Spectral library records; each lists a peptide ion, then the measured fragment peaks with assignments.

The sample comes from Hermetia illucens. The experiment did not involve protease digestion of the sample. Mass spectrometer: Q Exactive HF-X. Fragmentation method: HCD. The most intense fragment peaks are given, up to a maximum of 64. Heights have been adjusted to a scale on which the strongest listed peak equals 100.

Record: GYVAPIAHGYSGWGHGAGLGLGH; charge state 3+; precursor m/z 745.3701
156.077 30 y1
159.092 13 immonium W
169.097 11
169.134 24
171.113 5
173.129 11
183.149 11
193.097 29 a2
195.088 8 y2-H2O
197.129 53
201.123 7
211.144 6
213.099 19 y2
214.119 10
221.092 37 b2
223.107 6
226.118 7
229.155 7
235.144 6
240.098 5
240.134 5
242.149 8 internal-AGL
263.140 16
268.166 18 internal-VAP
282.181 6 internal-API
283.177 6
285.156 36
285.191 6
313.187 24
320.161 35 b3
339.202 17
356.229 17
362.208 100
383.202 7 y4
384.224 23
394.172 8
410.240 11
433.247 15
481.275 8
493.274 7
553.309 6 y6
564.310 6
580.345 6
615.306 12
615.633 6
639.319 8
656.345 6
664.377 8
681.370 11 y8
682.364 5
713.348 10 y15++
727.380 6
760.371 5
781.870 11 y16++
817.384 9 y17++
818.409 6
845.417 6
873.439 6
875.438 6 y10
913.450 6 y19-H2O++
922.452 14 y19++
957.965 5 y20++
1094.543 7
1425.661 8 y15
Confidence: 0.99

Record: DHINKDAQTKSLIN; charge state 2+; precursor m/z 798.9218
110.072 13 immonium H
116.071 9
126.055 13
127.087 6
129.102 65
133.060 7 y1
136.076 100
138.055 15
144.066 8
156.077 15
168.065 9
186.076 13
201.123 10
202.085 9
204.086 17
225.097 8 a2
230.150 5
234.145 6
236.067 8
240.134 14
246.145 11 y2
251.149 5
253.093 95 b2
253.124 5
265.118 47
270.108 9
293.115 13
304.891 5
314.207 8 internal-SLI
348.165 6 b3-H2O
366.177 44 b3
399.153 12
480.219 7 b4
527.248 11
576.294 9 b10++
601.797 8
602.294 9
610.801 12 b11-H2O++
619.810 17 b11++
632.287 21
653.849 5
658.836 6
662.353 9
667.349 19 b12-H2O++
675.394 5 y6
676.352 18 b12++
718.891 6
724.386 7 b13-NH3++
732.899 18 b13++
741.401 6 y13++
746.334 5
781.397 7
790.412 12 precursor-NH3++
794.379 7 b7
922.434 10 b8
986.512 9
1006.466 6 b9-NH3
1023.482 9 b9
1051.005 21
1099.605 12 y10-H2O
1115.520 5
1212.698 5
1231.659 7 y11
1468.712 8
Confidence: 0.99